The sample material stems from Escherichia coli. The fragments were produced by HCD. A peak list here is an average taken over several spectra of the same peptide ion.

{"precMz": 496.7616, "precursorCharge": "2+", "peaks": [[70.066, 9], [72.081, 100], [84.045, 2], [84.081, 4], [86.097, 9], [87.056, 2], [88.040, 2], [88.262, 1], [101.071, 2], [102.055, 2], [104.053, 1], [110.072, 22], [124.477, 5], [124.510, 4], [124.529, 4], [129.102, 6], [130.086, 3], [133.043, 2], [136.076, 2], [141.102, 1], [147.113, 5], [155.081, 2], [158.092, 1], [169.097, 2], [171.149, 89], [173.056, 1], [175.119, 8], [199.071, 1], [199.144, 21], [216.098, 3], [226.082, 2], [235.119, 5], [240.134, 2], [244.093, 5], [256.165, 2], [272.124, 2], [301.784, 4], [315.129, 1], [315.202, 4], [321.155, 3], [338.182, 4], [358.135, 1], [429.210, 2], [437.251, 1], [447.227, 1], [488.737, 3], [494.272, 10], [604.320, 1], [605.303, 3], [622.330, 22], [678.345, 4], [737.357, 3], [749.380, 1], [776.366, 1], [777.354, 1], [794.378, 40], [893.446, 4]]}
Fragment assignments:
175.119 y1
338.182 y2
437.251 y3
494.272 y4
622.330 y5
737.357 y6
794.378 y7
893.446 y8
447.227 y8++
199.144 b2
256.165 b3
158.092 y1-NH3
321.155 y2-NH3
605.303 y5-NH3
776.366 y7-H2O
777.354 y7-NH3
171.149 a2
173.056 int(GD)
216.098 int(DQ-CO)
244.093 int(DQ)
272.124 int(VGD)
358.135 int(GDQG)
72.081 immonium V
84.045 immonium Q-NH3
88.040 immonium D
101.071 immonium Q
136.076 immonium Y
Ranked matches:
1. VVGDQGVYR, probability 99%
Theoretical neutral mass: 991.5087 Da; Taxon: Escherichia coli; Order not fixed by the main ion series: none